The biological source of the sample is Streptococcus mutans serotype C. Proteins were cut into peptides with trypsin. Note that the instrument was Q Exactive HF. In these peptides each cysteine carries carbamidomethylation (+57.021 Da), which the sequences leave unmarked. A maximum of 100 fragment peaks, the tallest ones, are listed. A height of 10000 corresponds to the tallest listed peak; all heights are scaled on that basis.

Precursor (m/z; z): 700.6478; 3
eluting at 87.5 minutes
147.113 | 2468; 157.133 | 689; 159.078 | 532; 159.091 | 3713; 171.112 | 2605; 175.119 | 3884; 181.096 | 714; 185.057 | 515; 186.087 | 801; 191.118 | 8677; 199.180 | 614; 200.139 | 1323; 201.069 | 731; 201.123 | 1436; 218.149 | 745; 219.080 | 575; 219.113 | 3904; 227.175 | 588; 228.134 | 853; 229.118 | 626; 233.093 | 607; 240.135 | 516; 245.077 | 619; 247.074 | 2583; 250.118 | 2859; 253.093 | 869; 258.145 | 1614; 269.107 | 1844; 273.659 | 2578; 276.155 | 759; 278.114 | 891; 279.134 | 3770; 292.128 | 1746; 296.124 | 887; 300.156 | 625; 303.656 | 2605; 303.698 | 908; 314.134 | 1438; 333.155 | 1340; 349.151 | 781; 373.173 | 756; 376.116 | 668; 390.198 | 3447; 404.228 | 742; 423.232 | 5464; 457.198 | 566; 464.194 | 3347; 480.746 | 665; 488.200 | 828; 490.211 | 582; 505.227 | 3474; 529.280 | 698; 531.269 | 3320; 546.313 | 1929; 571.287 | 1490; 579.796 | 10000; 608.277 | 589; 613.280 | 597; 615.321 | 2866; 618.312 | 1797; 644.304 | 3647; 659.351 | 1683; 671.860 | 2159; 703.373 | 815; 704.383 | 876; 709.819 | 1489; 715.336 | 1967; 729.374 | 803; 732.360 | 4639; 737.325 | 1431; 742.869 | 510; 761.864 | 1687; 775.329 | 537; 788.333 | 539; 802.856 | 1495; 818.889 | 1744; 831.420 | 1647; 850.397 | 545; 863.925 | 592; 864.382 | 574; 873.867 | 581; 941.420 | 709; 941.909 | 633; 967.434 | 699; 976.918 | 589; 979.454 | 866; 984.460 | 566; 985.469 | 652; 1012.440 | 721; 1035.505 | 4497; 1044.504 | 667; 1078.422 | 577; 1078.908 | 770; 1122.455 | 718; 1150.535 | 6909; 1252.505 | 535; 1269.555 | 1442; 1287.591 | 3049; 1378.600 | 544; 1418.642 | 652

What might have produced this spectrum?
FANYWMHN(+0.98)GFVNIDNEK - 99%

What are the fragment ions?
147.11 = y1, 159.09 = immonium W, 191.12 = a2, 219.11 = b2, 258.15 = y2-H2O, 276.16 = y2, 333.16 = b3, 349.15 = internal ANY, 373.17 = y3-NH3, 390.20 = y3, 464.19 = internal NYW, 480.75 = y8-H2O++, 488.20 = y4-NH3, 505.23 = y4, 618.31 = y5, 644.30 = y11++, 709.82 = y12++, 715.34 = y6-NH3, 732.36 = y6, 802.86 = y13++, 831.42 = y7, 941.42 = y15++, 976.92 = y16++, 1035.51 = y9, 1122.46 = b9, 1150.54 = y10, 1252.51 = b10-NH3, 1287.59 = y11, 1418.64 = y12

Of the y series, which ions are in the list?
y1, y2, y3, y4, y5, y6, y7, y9, y10, y11, y12, y13, y15 and y16.